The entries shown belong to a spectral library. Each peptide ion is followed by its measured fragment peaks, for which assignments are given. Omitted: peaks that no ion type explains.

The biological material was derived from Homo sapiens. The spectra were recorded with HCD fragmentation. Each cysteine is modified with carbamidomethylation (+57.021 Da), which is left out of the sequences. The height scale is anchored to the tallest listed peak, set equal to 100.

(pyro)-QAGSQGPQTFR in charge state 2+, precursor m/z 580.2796
	(117.067;16) "int. GS-CO"
	(120.081;2) "immonium F"
	(127.051;10) "int. GS-H2O"
	(129.066;2) "int. AG"
	(145.062;11) "int. GS"
	(155.082;7) "a2"
	(158.093;3) "y1-NH3"
	(175.120;29) "y1"
	(183.077;24) "b2"
	(186.089;1) "int. QG"
	(198.088;27) "int. SQ-H2O"
	(212.104;10) "a3"
	(216.099;5) "int. SQ"
	(222.088;1) "b3-H2O"
	(226.120;7) "int. PQ"
	(240.099;2) "b3"
	(249.126;2) "int. TF"
	(255.109;10) "int. GSQ-H2O"
	(273.120;3) "int. GSQ"
	(283.141;7) "int. QGP"
	(299.136;6) "a4"
	(305.161;2) "y2-NH3"
	(309.120;29) "b4-H2O"
	(322.189;25) "y2"
	(327.130;17) "b4"
	(344.159;3) "int. AGSQ"
	(406.210;2) "y3-NH3"
	(423.237;27) "y3"
	(437.181;8) "b5-H2O"
	(494.203;3) "b6-H2O"
	(512.214;11) "b6"
	(534.269;7) "y4-NH3"
	(551.297;7) "y4"
	(630.332;2) "y5-H2O"
	(631.328;2) "y5-NH3"
	(648.347;35) "y5"
	(687.357;6) "y6-H2O"
	(688.349;7) "y6-NH3"
	(705.370;100) "y6"
	(816.407;8) "y7-NH3"
	(833.432;7) "y7"
Estimated confidence: 99%

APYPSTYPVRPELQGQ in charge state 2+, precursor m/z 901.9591
	(136.076;41) "immonium Y"
	(141.102;28) "a2"
	(147.076;6) "y1"
	(157.098;2) "int. PS-CO"
	(167.082;3) "int. PS-H2O"
	(169.097;43) "b2"
	(185.092;5) "int. PS"
	(187.072;3) "y2-NH3"
	(204.099;3) "y2"
	(227.103;2) "int. PE"
	(233.129;12) "int. PY-CO"
	(242.151;5) "int. LQ"
	(261.124;11) "int. PY"
	(268.130;17) "int. PST-H2O"
	(286.139;3) "int. PST"
	(304.165;3) "a3"
	(314.150;6) "b3-H2O"
	(332.160;23) "b3"
	(429.210;3) "b4"
	(449.206;5) "int. YPST"
	(558.288;13) "b10-NH3++"
	(635.336;10) "y11-H2O++"
	(671.337;9) "y6"
	(727.872;5) "b13-NH3++"
	(736.380;52) "b13++"
	(780.344;3) "b7"
	(817.914;12) "y14++"
	(827.436;10) "y7"
	(866.436;4) "y15++"
	(1006.540;10) "y9-NH3"
	(1023.560;100) "y9"
	(1186.626;28) "y10"
	(1287.663;18) "y11"
	(1374.718;20) "y12"
	(1454.718;4) "b13-NH3"
	(1471.754;84) "b13"
	(1634.822;19) "y14"
Estimated confidence: 99%